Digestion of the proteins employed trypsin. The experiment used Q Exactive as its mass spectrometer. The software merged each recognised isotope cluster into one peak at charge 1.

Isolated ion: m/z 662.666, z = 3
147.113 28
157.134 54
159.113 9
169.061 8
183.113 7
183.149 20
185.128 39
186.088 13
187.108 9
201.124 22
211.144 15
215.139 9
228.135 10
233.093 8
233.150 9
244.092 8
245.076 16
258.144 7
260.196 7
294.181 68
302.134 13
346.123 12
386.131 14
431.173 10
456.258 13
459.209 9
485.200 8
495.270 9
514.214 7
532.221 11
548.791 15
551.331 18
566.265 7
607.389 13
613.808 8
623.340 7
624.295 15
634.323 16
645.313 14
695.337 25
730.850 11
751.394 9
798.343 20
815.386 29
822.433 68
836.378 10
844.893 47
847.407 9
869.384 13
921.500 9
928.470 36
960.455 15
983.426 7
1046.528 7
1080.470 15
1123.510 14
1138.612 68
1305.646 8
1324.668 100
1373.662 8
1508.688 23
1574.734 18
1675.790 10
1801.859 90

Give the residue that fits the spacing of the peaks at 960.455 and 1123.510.
The gap is 163.055, which matches tyrosine (Y), residue mass 163.063.

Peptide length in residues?
18 residues in total.

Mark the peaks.
m/z 147.11: y1
m/z 157.13: a2
m/z 185.13: b2
m/z 244.09: internal-GAD
m/z 294.18: y2
m/z 624.30: y6
m/z 695.34: y7
m/z 730.85: y13²⁺
m/z 836.38: y15-NH3²⁺
m/z 844.89: y15²⁺
m/z 960.46: y9
m/z 1123.51: y10
m/z 1373.66: y12
m/z 1574.73: y14
m/z 1675.79: b16-NH3
m/z 1801.86: y16

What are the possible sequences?
ALLNNSHLYHQASGADFK (0.99)

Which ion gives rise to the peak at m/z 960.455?
Identity of m/z 960.455: y9 - the last 9 residues (HQASGADFK), charge 1+.

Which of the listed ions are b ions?
b2.

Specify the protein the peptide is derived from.
Dihydrolipoyl dehydrogenase (NEMVEDRAFT_v1g177276, A7RFT6), residues 92 to 109.

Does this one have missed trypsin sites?
No missed sites.